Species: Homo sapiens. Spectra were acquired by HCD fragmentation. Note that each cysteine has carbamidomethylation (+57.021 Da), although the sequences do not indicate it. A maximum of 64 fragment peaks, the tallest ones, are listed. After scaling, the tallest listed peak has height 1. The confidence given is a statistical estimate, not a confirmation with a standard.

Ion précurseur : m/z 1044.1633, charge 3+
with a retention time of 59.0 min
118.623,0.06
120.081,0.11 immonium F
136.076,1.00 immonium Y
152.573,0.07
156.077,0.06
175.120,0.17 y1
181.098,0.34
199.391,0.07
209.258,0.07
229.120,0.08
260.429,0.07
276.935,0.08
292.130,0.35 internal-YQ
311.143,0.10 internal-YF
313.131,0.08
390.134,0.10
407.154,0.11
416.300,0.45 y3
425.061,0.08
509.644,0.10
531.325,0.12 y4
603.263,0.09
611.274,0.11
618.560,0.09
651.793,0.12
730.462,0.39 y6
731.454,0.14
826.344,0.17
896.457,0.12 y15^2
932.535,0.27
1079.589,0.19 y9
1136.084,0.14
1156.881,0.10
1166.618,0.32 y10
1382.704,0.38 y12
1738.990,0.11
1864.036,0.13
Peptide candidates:
#1 QPYQDQ(+0.98)TYQSVYFVSESFSDAKDKLR | very weak, 25%
#2 QPYQ(+0.98)DQTYQSVYFVSESFSDAKDKLR | very weak, 25%
#3 QPYQDQTYQ(+0.98)SVYFVSESFSDAKDKLR | very weak, 20%
#4 Q(+0.98)PYQDQTYQSVYFVSESFSDAKDKLR | very weak, 20%
These differ only in where the modification sits.
Protein match: Tyrosine 3-monooxygenase (TH, P07101); Location: 451-476; Measured neutral mass: 3129.468 Da